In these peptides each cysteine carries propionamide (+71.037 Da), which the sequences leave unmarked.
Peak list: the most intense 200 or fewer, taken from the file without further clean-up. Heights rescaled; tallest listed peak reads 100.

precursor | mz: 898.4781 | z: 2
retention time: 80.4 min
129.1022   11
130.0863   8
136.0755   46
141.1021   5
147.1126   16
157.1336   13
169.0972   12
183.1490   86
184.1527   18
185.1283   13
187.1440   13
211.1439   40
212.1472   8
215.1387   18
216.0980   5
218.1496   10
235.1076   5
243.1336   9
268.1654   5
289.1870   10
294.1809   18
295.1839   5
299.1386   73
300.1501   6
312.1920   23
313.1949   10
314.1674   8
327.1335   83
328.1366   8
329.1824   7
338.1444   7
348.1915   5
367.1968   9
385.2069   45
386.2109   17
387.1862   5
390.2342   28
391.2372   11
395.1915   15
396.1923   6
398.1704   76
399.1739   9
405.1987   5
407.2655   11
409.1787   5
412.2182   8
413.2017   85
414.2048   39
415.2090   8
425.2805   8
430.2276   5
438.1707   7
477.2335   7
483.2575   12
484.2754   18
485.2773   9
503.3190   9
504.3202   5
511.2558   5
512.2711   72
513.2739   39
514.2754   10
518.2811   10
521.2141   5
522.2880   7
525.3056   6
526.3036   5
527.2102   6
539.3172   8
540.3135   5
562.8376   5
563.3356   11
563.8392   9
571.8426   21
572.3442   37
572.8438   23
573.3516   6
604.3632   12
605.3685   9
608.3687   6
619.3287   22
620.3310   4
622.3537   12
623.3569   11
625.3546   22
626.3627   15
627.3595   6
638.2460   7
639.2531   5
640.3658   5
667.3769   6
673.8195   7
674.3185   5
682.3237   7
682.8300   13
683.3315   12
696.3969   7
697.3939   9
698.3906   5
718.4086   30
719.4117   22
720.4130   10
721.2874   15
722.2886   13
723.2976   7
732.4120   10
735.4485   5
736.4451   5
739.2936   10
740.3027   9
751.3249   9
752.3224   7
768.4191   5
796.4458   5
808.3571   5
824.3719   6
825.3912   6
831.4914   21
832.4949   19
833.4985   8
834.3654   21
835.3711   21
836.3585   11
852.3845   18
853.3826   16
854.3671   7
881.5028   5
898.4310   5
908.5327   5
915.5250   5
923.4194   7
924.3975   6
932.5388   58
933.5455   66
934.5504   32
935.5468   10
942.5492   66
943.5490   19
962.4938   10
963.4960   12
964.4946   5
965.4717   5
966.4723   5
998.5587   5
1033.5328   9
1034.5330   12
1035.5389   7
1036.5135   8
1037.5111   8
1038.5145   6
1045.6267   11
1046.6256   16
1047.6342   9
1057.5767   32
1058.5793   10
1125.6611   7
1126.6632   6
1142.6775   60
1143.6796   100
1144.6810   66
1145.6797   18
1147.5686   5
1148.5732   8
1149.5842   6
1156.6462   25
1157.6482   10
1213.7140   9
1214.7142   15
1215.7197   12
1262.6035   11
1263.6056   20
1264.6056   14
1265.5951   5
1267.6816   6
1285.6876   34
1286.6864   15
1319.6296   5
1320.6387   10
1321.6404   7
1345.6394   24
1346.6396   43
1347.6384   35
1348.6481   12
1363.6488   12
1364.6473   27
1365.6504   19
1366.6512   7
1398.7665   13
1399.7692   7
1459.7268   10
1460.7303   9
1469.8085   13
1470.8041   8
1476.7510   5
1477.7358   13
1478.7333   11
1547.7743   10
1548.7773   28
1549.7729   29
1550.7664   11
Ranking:
  YYAIEVDPLLTIEEK	fairly high, 90%
PTMs: none
Elemental formula: C84H130N16O27
Calculated monoisotopic mass: 1794.9291 Da
Precursor error: +7.0 ppm
Explained intensity: 21%
Bond coverage: 11 of 14
Source protein: 5'-nucleotidase (NT5C3A, A0AAA9TWP9)
Location: 126-140
Order taken from the database: P8-L9
Assignments: 129.10 [y1-H2O] | 130.09 [y1-NH3] | 136.08 [immonium Y] | 147.11 [y1] | 299.14 [a2] | 327.13 [b2] | 328.14 [b2 isotope] | 348.19 [int YAI] | 387.19 [y3-H2O] | 398.17 [b3] | 399.17 [b3 isotope] | 405.20 [y3] | 477.23 [int YAIE] | 483.26 [a4] | 511.26 [b4] | 518.28 [y4] | 619.33 [y5] | 620.33 [y5 isotope] | 732.41 [y6] | 942.55 [y8] | 943.55 [y8 isotope] | 1057.58 [y9] | 1058.58 [y9 isotope] | 1156.65 [y10] | 1157.65 [y10 isotope] | 1267.68 [y11-H2O] | 1285.69 [y11] | 1286.69 [y11 isotope] | 1398.77 [y12] | 1399.77 [y12 isotope] | 1469.81 [y13] | 1470.80 [y13 isotope]

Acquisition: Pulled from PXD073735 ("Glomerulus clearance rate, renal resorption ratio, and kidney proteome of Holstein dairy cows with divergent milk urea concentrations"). Species of origin: Bos taurus. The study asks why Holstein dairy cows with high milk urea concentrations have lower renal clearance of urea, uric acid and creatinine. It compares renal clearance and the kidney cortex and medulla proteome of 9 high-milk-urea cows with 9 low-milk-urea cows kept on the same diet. Sample details: strain: German Holstein; material: kidney cortex and medulla; medium: total mixed ration, 15% crude protein. Proteins were proteolysed with trypsin. The instrument was Q Exactive HF.